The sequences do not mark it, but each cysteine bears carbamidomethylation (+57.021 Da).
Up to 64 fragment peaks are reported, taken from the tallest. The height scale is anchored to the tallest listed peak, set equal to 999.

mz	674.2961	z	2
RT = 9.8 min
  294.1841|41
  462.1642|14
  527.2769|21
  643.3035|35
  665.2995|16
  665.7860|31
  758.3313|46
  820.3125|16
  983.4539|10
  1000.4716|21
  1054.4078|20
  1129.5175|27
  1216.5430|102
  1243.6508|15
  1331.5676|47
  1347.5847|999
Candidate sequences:
1. MSENKDDYAFK - 99%
PTMs: none | Molecular formula: C58H86N14O21S | Calculated mass: 1346.5813 Da | Error: -2.7 ppm | Matched intensity: 94% | Cleavages seen: 8 of 10 | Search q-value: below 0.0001 | Protein: Uncharacterized protein (Amuc_1455, B2UL04) | Position in protein: 232-242 | Taxon: Akkermansia muciniphila | Precursor neutral mass: 1346.578 Da
Peaks accounted for:
294.1841  y2
643.3035  y5
758.3313  y6
1000.4716  y8
1129.5175  y9
1216.5430  y10
462.1642  b4
820.3125  b7
1054.4078  b9
983.4539  y8-17
665.2995  precursor-18(2+)
665.7860  precursor-17(2+)
1347.5847  precursor

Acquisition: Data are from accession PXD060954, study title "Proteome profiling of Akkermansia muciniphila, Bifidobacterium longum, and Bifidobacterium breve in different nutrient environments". Organism: Akkermansia muciniphila ATCC BAA-835. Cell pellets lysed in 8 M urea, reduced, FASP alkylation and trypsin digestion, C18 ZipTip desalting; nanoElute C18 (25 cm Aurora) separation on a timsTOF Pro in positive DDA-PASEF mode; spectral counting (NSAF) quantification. The sample: strain: ATCC BAA-835; treatment: monoculture; medium: BHI base medium; material: cell pellet; time: 24 h. The protease here was trypsin. The instrument in this experiment was timsTOF Pro.